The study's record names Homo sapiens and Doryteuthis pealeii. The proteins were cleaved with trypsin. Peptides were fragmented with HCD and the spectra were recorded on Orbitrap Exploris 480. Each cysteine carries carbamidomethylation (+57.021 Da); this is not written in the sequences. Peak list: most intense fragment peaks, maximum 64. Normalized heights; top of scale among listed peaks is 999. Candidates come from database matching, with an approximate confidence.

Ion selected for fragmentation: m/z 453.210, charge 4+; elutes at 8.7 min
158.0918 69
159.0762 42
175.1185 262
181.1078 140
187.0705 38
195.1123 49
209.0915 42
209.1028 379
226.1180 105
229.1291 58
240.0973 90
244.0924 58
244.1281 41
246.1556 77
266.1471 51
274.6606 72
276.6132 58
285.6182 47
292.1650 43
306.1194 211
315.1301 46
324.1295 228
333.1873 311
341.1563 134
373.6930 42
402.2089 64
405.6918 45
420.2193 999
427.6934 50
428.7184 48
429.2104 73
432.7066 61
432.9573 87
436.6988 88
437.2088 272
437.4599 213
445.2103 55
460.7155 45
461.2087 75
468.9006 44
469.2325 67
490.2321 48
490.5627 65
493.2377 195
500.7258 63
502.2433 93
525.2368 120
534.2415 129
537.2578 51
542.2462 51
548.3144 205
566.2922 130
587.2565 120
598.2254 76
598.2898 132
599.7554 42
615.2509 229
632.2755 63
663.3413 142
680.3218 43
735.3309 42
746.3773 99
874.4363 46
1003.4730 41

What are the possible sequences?
1. HADQYKEQM(+15.99)DKSSAR (99%)

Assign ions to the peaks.
y1-NH3 158.0918; internal SA 159.0762; y1 175.1185; a2 181.1078; internal AD 187.0705; b2 209.1028; y2-NH3 229.1291; internal DQ 244.0924; internal DK 244.1281; y2 246.1556; y5-NH3²⁺ 266.1471; y5²⁺ 274.6606; internal YK 292.1650; b3-H2O 306.1194; internal ADQ 315.1301; b3 324.1295; y3 333.1873; y7-CH4SO²⁺ 373.6930; y4-H2O 402.2089; y7²⁺ 405.6918; y4 420.2193; b7-H2O²⁺ 427.6934; b7²⁺ 436.6988; precursor-CH4SO⁴⁺ 437.2088; precursor-CH4SO⁴⁺ M+1 437.4599; y8-H2O²⁺ 460.7155; y8-NH3²⁺ 461.2087; b8²⁺ 500.7258; y9-CH4SO²⁺ 502.2433; y9-H2O²⁺ 525.2368; y9²⁺ 534.2415; y5 548.3144; y10-CH4SO²⁺ 566.2922; a5 587.2565; b5-NH3 598.2254; y10²⁺ 598.2898; b5 615.2509; y6 663.3413; y12-NH3²⁺ 735.3309; y7-CH4SO 746.3773; y8-CH4SO 874.4363; y9-CH4SO 1003.4730